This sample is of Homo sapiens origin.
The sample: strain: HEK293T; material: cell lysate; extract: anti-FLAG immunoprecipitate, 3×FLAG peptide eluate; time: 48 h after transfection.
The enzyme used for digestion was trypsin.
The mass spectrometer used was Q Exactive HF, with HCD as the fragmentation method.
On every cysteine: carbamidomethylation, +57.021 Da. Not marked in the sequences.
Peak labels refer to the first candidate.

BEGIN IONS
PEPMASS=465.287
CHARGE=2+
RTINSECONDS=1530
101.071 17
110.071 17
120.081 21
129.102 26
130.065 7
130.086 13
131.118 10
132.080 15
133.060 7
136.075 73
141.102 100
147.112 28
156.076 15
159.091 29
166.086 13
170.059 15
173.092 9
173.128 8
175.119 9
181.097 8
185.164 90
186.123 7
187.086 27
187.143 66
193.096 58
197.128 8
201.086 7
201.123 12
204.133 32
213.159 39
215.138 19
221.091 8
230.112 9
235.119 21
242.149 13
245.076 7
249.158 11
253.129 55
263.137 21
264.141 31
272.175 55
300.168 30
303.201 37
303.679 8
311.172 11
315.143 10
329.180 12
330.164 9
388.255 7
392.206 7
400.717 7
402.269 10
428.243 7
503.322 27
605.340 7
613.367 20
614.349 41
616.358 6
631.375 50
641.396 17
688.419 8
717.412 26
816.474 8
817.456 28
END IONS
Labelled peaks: 147.112 [y1]; 388.255 [y4]; 616.358 [y6]; 717.412 [y7]; 816.474 [y8]; 213.159 [b2]; 129.102 [y1-H2O]; 130.086 [y1-NH3]; 201.123 [y2-NH3]; 185.164 [a2]
Ranked matches:
- IVTLDVAAK (very strong)
PTMs: none; Chemical formula: C42H76N10O13; Calculated mass: 928.5593 Da; Intensity explained: 18%; Backbone bonds with an ion: 5 of 8; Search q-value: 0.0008; Protein: Transcription factor E2F7 (E2F7, Q96AV8); Protein positions: 305-313; Residues the ladder does not order: L4-D5, V6-A8